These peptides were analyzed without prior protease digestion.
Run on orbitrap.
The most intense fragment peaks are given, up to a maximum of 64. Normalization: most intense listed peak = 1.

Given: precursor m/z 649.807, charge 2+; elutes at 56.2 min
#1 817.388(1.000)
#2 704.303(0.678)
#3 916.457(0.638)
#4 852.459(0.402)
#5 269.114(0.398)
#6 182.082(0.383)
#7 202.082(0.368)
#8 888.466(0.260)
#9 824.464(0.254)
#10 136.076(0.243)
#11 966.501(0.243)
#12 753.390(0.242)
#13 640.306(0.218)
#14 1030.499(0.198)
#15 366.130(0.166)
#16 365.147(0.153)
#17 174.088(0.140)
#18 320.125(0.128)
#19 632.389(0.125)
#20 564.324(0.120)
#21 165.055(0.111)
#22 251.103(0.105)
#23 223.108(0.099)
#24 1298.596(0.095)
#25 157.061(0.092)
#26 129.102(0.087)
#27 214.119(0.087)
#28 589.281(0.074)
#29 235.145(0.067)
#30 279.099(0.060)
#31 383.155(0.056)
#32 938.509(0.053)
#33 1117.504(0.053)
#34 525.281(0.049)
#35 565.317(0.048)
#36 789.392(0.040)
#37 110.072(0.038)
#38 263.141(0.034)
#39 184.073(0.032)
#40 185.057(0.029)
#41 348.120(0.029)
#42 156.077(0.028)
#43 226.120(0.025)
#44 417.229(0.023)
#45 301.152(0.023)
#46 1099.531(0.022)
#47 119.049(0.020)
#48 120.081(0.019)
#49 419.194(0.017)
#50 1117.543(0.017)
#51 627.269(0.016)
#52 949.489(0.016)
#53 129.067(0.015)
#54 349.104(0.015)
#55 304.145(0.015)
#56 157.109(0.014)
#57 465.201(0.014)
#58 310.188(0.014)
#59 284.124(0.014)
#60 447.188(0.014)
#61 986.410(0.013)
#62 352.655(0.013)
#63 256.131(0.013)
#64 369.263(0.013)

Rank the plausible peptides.
RM[Oxidation]IGDDLVNSY
Assignment confidence: 99%
Alternatives: none close

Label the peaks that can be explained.
817.39 is b(7) | 704.30 is b(6) | 916.46 is b(8) | 852.46 is b(8)-CH4SO | 269.11 is y(2) | 182.08 is y(1) | 202.08 is internal NS | 888.47 is a(8) | 136.08 is imm. Y | 966.50 is b(9)-CH4SO | 753.39 is b(7)-CH4SO | 640.31 is b(6)-CH4SO | 1030.50 is b(9) | 366.13 is y(3)-NH3 | 365.15 is y(3)-H2O | 174.09 is internal NS-CO | 251.10 is y(2)-H2O | 214.12 is internal VN | 589.28 is b(5) | 383.16 is y(3) | 525.28 is b(5)-CH4SO | 789.39 is a(7) | 184.07 is internal NS-H2O | 417.23 is b(3) | 301.15 is internal VNS | 1099.53 is b(10)-H2O | 304.15 is b(2) | 465.20 is y(4)-NH3 | 352.66 is b(6)^2+

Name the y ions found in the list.
y1, y2 and y3.

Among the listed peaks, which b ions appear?
b2, b3, b5, b6, b7, b8 and b9.

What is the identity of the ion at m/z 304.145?
m/z 304.145 is assigned as b(2), that is, the first 2 residues (RM), charge 1+.

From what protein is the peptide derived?
Retinoblastoma-like protein 1 (RBL1, P28749), residues 189 to 199.